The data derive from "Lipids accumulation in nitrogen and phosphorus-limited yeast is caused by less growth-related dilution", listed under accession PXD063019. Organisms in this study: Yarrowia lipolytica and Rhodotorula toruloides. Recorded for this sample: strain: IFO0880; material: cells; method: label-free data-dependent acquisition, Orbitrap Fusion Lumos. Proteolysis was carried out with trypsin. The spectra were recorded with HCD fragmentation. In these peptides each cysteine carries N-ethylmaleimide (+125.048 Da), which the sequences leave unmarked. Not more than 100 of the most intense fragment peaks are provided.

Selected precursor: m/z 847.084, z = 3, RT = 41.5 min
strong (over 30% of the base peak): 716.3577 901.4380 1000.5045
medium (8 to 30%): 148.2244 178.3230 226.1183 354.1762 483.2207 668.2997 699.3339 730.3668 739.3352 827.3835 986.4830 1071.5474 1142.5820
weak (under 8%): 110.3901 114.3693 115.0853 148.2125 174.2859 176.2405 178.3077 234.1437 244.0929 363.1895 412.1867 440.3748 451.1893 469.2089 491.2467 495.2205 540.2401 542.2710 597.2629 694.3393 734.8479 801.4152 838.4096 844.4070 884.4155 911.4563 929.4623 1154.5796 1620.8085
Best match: LNGSSASIAGAGPAGGEAAVGQPQQESK, 99%
Molecular formula: C104H171N33O41
Matched intensity: 73%
Cleavages seen: 14 of 27
Observed mass: 2538.230 Da
Stretches of unproven order: L1-I8, G10-A11, P13-A14, G15-E17, P23-Q24, S27-K28
Fragment matches: 716.3577 [y6], 901.4380 [y8], 1000.5045 [y9], 1071.5474 [y10], 1142.5820 [y11], 827.3835 [y7-NH3], 699.3339 [y6-NH3], 483.2207 [int(PQQE)], 226.1183 [int(QP)], 730.3668 [b8], 354.1762 [b4-H2O], 986.4830 [b12], 844.4070 [y7], 491.2467 [y4], 929.4623 [b11], 234.1437 [y2], 363.1895 [y3], 884.4155 [y8-NH3], 1154.5796 [b14], 911.4563 [b11-H2O], 801.4152 [b9], 1620.8085 [b20-H2O], 244.0929 [int(GGE)]